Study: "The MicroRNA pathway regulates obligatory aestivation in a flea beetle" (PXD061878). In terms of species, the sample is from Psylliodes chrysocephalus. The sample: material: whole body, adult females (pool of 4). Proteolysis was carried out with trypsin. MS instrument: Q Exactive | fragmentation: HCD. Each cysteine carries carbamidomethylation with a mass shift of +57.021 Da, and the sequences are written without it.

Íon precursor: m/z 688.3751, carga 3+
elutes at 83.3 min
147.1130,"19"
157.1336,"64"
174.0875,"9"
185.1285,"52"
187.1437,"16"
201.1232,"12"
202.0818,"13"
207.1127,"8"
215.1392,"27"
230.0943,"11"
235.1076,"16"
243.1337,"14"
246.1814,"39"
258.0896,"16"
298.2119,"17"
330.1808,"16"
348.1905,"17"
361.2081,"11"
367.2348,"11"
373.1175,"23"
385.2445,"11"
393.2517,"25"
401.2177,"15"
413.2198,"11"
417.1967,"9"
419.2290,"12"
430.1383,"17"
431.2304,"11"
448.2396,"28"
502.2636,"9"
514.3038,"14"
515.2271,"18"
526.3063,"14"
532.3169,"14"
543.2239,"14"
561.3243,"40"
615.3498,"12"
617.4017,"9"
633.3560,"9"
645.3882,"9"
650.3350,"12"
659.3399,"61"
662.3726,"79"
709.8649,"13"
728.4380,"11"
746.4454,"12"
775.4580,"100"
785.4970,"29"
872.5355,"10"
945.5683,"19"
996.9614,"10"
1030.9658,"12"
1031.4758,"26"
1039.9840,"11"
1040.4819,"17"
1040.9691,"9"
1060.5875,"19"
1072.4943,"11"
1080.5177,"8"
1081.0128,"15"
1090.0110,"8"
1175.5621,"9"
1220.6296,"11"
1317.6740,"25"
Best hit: AILSFLTPCDGILTLSDVK
Estimated probability: 0.99
Alternatives: none
Mass error: +0.7 ppm
Matched intensity: 71%
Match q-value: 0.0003
Protein's organism: Psylliodes chrysocephalus
Observed mass: 2062.103 Da
Residues whose order the peaks leave open: A1-I2, G11-I12
Matched peaks:
147.1130: y1
246.1814: y2
361.2081: y3
448.2396: y4
561.3243: y5
662.3726: y6
775.4580: y7
945.5683: y9
1060.5875: y10
1220.6296: y11
1317.6740: y12
659.3399: y12^2
709.8649: y13^2
185.1285: b2
298.2119: b3
385.2445: b4
532.3169: b5
746.4454: b7
650.3350: y12-18^2
367.2348: b4-18
514.3038: b5-18
728.4380: b7-18
157.1336: a2
187.1437: int LT-28
201.1232: int LS
207.1127: int SF-28
215.1392: int LT
230.0943: int PC-28
235.1076: int SF
258.0896: int PC
330.1808: int LSF-18
348.1905: int LSF
373.1175: int PCD
417.1967: int TLSD
430.1383: int PCDG
543.2239: int PCDGI